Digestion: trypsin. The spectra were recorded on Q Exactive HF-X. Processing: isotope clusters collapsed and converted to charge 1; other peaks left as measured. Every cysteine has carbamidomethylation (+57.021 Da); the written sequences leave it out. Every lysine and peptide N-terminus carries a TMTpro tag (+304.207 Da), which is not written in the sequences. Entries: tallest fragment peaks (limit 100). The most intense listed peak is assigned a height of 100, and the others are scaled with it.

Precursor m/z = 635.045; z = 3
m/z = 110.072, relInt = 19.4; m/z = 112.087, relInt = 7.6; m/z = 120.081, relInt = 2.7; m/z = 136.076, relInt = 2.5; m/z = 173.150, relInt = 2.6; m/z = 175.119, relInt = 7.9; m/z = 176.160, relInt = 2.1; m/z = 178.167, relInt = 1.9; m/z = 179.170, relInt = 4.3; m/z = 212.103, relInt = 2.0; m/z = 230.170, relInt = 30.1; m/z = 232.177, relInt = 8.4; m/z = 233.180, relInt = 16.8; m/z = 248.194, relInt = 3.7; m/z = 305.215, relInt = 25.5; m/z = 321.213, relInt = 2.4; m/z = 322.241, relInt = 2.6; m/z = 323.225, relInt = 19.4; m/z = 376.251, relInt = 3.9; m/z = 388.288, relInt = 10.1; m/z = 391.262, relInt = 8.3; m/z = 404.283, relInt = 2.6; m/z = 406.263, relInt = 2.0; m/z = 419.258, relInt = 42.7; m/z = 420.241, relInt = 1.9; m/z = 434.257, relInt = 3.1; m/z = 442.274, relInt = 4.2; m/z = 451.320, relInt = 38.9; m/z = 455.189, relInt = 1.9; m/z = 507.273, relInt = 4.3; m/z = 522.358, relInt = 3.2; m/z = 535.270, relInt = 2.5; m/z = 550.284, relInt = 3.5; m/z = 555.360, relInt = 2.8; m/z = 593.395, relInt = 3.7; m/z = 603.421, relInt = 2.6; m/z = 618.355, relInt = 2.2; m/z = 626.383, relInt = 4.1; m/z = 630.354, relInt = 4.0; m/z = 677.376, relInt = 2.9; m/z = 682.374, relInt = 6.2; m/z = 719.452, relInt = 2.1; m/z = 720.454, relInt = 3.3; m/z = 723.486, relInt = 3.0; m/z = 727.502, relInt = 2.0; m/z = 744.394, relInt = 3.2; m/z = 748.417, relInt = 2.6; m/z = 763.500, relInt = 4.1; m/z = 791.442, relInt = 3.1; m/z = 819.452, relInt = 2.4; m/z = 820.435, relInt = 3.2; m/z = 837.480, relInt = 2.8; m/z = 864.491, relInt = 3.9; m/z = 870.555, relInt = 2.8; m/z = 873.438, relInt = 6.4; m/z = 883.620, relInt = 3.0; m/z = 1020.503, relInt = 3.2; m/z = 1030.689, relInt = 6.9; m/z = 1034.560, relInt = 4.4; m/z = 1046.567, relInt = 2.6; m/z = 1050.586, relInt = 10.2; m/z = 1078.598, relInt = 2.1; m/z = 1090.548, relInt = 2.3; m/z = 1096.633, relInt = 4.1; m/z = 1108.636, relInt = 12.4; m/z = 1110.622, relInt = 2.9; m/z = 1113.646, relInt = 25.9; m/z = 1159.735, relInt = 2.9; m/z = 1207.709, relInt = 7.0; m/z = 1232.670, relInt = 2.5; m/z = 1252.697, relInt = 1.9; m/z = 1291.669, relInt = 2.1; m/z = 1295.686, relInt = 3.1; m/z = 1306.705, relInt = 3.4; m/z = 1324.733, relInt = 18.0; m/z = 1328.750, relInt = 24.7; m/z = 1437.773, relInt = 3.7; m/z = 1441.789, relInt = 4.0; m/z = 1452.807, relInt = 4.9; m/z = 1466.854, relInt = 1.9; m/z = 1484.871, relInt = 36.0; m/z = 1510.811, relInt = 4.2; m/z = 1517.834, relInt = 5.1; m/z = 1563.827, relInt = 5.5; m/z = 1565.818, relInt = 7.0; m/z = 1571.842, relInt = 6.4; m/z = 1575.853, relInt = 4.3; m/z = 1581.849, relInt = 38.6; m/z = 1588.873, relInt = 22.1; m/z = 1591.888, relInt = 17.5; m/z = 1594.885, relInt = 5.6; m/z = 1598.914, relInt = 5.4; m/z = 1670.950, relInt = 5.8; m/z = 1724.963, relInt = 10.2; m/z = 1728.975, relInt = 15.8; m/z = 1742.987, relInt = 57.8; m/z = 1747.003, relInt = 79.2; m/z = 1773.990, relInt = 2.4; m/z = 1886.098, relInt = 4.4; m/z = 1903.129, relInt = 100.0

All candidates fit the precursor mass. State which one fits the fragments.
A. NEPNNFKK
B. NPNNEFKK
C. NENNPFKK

The answer is B. Ion types: b and y; matched: 8 for A, 11 for B and 8 for C.

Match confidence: 99%
Annotated peaks: 120.081 immonium F | 305.215 tag ion | 391.262 a1 | 419.258 b1 | 451.320 y1 | 630.354 b3 | 744.394 b4 | 873.438 b5 | 883.620 y2 | 1020.503 b6 | 1030.689 y3 | 1159.735 y4 | 1452.807 b7 | 1466.854 y7-H2O | 1484.871 y7 | 1903.129 prec